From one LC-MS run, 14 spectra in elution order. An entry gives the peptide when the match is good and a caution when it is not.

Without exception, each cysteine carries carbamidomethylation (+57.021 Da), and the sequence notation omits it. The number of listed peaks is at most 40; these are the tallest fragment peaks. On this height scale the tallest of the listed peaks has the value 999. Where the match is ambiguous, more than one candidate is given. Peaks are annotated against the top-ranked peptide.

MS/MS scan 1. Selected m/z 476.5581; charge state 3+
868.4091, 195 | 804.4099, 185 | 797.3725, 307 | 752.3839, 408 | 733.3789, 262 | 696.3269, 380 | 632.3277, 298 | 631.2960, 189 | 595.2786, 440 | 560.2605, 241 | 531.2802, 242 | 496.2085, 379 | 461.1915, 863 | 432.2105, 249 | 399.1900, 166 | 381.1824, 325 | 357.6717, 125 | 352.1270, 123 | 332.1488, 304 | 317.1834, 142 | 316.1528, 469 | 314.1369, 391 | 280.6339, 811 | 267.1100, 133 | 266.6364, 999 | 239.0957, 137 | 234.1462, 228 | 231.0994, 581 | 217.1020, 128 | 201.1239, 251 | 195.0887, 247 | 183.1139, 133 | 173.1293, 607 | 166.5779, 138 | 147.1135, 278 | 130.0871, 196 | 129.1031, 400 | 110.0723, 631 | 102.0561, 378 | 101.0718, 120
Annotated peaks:
y1: 147.1135
y9: 868.4091
b4: 432.2105
b5: 560.2605
b5^2: 280.6339
y1-H2O: 129.1031
y1-NH3: 130.0871
a3: 317.1834
Q immonium: 101.0718
E immonium: 102.0561
Sequence: KSESQSSSSNTGTK
Match probability: 60%
Next best: none of these (prob. 40%)

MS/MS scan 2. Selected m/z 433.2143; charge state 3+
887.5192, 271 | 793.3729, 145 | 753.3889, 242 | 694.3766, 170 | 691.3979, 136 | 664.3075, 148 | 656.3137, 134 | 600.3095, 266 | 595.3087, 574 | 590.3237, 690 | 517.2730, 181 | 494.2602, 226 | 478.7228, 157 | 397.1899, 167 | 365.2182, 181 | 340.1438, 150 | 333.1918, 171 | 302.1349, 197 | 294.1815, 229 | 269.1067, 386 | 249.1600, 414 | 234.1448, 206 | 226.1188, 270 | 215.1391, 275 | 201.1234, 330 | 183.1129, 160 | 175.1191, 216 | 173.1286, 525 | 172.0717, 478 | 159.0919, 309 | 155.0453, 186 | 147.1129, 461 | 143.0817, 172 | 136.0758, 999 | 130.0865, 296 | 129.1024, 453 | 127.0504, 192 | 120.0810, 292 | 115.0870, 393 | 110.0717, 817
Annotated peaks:
y1: 147.1129
y2: 333.1918
y5: 656.3137
y6: 793.3729
y6^2: 397.1899
y7^2: 478.7228
y1-H2O: 129.1024
y1-NH3: 130.0865
a2: 215.1391
H immonium: 110.0717
Y immonium: 136.0758
W immonium: 159.0919
Sequence: LEVYHEGHWK
Match probability: 99%
Next best: nothing close

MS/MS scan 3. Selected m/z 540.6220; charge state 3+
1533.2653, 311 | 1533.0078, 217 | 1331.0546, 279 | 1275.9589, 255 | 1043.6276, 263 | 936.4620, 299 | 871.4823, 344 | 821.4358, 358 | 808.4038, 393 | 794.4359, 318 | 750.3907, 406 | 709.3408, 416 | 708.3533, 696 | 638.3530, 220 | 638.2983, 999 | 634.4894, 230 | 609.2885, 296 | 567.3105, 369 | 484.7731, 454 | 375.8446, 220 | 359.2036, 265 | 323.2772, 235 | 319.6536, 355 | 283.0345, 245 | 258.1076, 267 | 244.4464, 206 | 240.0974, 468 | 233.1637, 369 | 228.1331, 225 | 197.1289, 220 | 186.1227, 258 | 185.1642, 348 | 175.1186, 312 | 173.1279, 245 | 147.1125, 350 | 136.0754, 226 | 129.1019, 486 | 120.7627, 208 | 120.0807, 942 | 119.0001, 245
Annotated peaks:
y1: 175.1186
y5: 638.2983
y5^2: 319.6536
y6: 709.3408
y7: 808.4038
y8: 936.4620
b2: 258.1076
b2-H2O: 240.0974
b5-H2O: 567.3105
b7-H2O: 794.4359
Sequence: QELTLVQVAPHNDR
Match probability: 90%
Next best: nothing close

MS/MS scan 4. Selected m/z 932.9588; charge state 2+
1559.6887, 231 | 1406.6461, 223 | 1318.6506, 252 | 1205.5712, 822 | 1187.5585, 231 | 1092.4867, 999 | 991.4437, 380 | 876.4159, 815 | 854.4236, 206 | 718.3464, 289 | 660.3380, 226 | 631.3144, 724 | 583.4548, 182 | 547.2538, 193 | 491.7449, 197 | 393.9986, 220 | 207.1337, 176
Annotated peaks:
y7: 631.3144
y8: 718.3464
y10: 876.4159
y11: 991.4437
y12: 1092.4867
y13: 1205.5712
y14: 1318.6506
b5: 547.2538
b6: 660.3380
y13-H2O: 1187.5585
Sequence: ISSMQILTDGTSPGGGTSR
Match probability: 90%
Next best: nothing close

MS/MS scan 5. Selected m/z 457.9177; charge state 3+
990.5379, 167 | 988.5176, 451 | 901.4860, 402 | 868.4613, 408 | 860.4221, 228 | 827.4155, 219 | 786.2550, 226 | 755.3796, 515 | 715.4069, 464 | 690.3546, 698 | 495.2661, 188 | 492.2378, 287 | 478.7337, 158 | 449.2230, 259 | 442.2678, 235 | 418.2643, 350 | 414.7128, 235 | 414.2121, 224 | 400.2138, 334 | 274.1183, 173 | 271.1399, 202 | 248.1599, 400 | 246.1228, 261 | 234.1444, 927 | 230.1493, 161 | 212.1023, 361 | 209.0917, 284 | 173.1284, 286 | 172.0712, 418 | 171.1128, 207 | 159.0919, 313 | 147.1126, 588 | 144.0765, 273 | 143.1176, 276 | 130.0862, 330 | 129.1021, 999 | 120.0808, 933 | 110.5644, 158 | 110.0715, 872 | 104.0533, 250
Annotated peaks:
y1: 147.1126
y2: 234.1444
y6: 715.4069
y7: 901.4860
y8: 988.5176
b2: 172.0712
b3: 271.1399
y1-H2O: 129.1021
y1-NH3: 130.0862
a2: 144.0765
W immonium: 159.0919
Sequence: NGVISWLRPDSK
Match probability: 99%
Next best: nothing close

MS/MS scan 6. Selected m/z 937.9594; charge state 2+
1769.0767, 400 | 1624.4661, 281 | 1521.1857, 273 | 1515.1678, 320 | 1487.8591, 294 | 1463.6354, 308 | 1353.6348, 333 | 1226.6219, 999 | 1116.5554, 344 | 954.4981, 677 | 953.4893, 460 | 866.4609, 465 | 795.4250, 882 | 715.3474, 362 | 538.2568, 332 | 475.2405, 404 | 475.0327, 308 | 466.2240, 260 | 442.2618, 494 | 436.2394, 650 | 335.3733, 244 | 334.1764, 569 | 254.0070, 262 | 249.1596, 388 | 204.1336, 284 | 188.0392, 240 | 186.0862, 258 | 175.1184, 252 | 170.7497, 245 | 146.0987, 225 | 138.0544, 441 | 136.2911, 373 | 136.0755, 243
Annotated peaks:
y1: 175.1184
y6: 795.4250
y7: 866.4609
y8: 953.4893
y11: 1226.6219
b2: 186.0862
Y immonium: 136.0755
Sequence: ANSYNVSSVSAPSWLHR
Match probability: 90%
Next best: nothing close

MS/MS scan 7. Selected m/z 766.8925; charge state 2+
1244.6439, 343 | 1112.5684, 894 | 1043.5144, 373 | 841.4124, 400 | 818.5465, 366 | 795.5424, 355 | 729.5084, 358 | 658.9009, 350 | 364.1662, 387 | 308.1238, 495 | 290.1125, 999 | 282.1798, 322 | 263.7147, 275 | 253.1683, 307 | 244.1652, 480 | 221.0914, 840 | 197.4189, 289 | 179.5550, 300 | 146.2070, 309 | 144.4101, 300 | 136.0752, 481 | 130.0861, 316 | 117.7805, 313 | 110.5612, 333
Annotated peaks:
y2: 244.1652
y9: 1112.5684
b2: 221.0914
b3: 308.1238
y1-NH3: 130.0861
b3-H2O: 290.1125
Y immonium: 136.0752
Sequence: GYSIPECQQLLPK
Match probability: 90%
Next best: nothing close

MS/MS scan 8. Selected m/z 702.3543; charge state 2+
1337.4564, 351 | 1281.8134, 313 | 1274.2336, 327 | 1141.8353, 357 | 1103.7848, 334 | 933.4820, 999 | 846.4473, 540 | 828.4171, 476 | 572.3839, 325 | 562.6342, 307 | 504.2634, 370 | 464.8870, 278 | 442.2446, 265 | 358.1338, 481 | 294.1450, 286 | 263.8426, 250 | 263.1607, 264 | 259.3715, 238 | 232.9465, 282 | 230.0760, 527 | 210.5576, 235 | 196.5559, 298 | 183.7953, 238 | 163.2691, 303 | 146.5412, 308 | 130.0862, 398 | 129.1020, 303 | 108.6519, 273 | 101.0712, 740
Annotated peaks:
y4: 504.2634
y7: 846.4473
y8: 933.4820
b2: 230.0760
b3: 358.1338
y1-H2O: 129.1020
y1-NH3: 130.0862
Q immonium: 101.0712
Sequence: DNQLSTLQDELK
Match probability: 90%
Next best: nothing close

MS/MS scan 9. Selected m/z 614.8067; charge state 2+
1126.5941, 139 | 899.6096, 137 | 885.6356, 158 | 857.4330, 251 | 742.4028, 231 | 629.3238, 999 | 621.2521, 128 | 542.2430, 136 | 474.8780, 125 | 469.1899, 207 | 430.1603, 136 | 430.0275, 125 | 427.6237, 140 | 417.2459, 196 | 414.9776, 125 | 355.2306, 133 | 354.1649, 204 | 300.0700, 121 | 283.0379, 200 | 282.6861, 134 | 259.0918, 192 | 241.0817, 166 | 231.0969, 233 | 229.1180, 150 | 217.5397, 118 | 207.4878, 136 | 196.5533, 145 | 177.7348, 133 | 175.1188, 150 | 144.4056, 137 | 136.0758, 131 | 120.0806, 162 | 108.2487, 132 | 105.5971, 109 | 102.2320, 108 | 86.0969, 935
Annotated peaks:
y1: 175.1188
y3: 417.2459
y5: 629.3238
y6: 742.4028
y7: 857.4330
b2: 259.0918
b2-H2O: 241.0817
b3-H2O: 354.1649
b4-H2O: 469.1899
a2: 231.0969
internal LD: 229.1180
L/I immonium: 86.0969
Sequence: EELDLPDLER
Match probability: 99%
Next best: nothing close

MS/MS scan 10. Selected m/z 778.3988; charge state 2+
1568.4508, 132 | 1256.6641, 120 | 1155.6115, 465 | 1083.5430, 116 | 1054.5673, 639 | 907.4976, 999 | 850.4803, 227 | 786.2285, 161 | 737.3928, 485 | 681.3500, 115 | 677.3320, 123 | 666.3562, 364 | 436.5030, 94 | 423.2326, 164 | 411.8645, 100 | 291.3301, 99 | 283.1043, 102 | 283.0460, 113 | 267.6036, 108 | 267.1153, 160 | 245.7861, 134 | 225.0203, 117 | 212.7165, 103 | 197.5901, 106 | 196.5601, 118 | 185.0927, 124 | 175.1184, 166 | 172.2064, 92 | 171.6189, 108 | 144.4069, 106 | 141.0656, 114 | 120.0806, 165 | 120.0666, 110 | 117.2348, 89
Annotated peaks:
y1: 175.1184
y3: 423.2326
y6: 666.3562
y7: 737.3928
y8: 850.4803
y9: 907.4976
y10: 1054.5673
y11: 1155.6115
y12: 1256.6641
b3-NH3: 283.1043
F immonium: 120.0806
Sequence: ANNTTFGLASGVFTR
Match probability: 99%
Next best: nothing close

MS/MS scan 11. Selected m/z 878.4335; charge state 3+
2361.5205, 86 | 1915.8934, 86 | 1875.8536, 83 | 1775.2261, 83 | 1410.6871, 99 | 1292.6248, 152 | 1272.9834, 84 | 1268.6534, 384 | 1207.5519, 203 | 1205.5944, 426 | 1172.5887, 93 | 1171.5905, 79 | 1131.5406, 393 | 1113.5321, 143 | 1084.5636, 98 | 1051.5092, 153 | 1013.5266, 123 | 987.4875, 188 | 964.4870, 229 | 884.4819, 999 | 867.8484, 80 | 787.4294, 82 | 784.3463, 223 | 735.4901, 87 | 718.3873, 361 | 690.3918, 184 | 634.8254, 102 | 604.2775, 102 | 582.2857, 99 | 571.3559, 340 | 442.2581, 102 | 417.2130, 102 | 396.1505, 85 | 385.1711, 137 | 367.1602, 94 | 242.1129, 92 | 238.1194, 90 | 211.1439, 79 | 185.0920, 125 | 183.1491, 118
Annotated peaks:
y8: 964.4870
y9: 1051.5092
y11: 1205.5944
y12: 1292.6248
b6: 718.3873
b9: 987.4875
b11: 1131.5406
b11-H2O: 1113.5321
b14-H2O: 1410.6871
a6: 690.3918
internal GSP: 242.1129
Sequence: RVDFSLPGDGSPLSPGSPSWANYVK
Match probability: 90%
Next best: nothing close

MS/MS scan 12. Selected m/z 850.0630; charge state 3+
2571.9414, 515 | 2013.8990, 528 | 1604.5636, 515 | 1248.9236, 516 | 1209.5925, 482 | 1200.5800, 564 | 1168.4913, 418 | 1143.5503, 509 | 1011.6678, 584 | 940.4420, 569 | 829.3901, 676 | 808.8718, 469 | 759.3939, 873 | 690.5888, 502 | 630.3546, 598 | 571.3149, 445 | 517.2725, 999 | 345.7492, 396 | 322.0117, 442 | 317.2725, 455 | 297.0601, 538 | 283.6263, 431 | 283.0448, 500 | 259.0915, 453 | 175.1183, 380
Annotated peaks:
y1: 175.1183
y4: 517.2725
y5: 630.3546
y6: 759.3939
b5: 571.3149
b7: 829.3901
b10: 1200.5800
b17-H2O: 2013.8990
Sequence: ISQLEEELEEEQSNMEIINDR
Match probability: 90%
Next best: nothing close

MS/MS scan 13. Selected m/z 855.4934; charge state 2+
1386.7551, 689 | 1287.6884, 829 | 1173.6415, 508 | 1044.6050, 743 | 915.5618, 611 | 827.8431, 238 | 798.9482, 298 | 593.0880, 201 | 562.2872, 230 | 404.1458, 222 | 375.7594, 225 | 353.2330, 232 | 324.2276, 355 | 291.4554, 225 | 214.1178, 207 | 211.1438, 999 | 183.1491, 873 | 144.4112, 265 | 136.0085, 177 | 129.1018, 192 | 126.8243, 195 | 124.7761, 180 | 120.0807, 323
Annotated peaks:
y9: 915.5618
y10: 1044.6050
y11: 1173.6415
y12: 1287.6884
y13: 1386.7551
y15^2: 798.9482
b2: 211.1438
b3: 324.2276
a2: 183.1491
internal VN: 214.1178
Sequence: LPIVNEEGSLVSIIAR
Match probability: 90%
Next best: nothing close

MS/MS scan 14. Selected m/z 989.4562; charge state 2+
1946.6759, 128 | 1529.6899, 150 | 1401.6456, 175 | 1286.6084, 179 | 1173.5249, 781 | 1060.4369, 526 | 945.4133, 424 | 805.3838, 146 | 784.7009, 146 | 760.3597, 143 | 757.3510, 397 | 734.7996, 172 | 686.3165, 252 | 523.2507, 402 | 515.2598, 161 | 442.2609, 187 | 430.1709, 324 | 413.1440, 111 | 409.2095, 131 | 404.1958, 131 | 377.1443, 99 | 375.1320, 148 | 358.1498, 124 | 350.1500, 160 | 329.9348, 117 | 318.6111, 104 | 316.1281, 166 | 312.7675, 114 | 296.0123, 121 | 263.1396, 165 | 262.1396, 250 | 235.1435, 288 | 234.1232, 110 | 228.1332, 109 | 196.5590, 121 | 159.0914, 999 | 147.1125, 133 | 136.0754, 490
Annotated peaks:
y1: 147.1125
y2: 262.1396
y3: 409.2095
y4: 523.2507
y5: 686.3165
y6: 757.3510
y8: 945.4133
y9: 1060.4369
y10: 1173.5249
y11: 1286.6084
y13: 1529.6899
b2: 263.1396
b6: 805.3838
a2: 235.1435
internal NI: 228.1332
internal WE: 316.1281
internal YW: 350.1500
internal DGMA: 375.1320
internal NFD: 377.1443
internal WEN: 430.1709
Y immonium: 136.0754
W immonium: 159.0914
Sequence: VYWENIIDGMAYNFDK
Match probability: 99%
Next best: nothing close

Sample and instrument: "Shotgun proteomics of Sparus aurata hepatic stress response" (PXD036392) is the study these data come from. The sample material stems from Sparus aurata. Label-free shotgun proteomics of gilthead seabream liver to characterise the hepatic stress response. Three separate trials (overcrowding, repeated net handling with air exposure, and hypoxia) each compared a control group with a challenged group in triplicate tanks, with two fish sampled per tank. Experimental condition: material: liver; trial: overcrowding; time: 54 days. The proteins were cleaved with trypsin. The peptides were measured on Q Exactive.